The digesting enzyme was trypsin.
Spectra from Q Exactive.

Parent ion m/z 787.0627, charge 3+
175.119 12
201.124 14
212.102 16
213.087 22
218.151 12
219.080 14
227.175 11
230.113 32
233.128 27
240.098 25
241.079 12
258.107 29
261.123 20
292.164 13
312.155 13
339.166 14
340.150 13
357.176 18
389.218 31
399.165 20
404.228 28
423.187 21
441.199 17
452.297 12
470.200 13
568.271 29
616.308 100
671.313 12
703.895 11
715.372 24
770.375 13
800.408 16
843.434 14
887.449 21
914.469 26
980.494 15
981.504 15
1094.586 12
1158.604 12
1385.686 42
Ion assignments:
  218.15 y2 +AK
  404.23 y3 +W
  616.31 y5 +PD
  715.37 y6 +V
  843.43 y7 +Q
  914.47 y8 +A
  1385.69 y12
  887.45 y15++ +PYK
  258.11 b2 +QE
  357.18 b3 +V
  201.12 y2-NH3
  240.10 b2-H2O
  241.08 b2-NH3
  339.17 b3-H2O
  340.15 b3-NH3
  441.20 b4-NH3
  568.27 b5-H2O
  230.11 a2
  213.09 internal-PD
  233.13 internal-PY-CO
  261.12 internal-PY
  292.16 internal-YK
  312.16 internal-VPD
  389.22 internal-PYK
  399.17 internal-PDW
  470.20 internal-PDWA
  671.31 internal-PSTWAQ
Top hit: QEVTQPYKPSTWAQVPDWAK - 0.99
Error: +0.8 ppm; Order taken from the database: Q1-E2, T4-Q5, P6-K8, P9-W12, P16-D17, A19-K20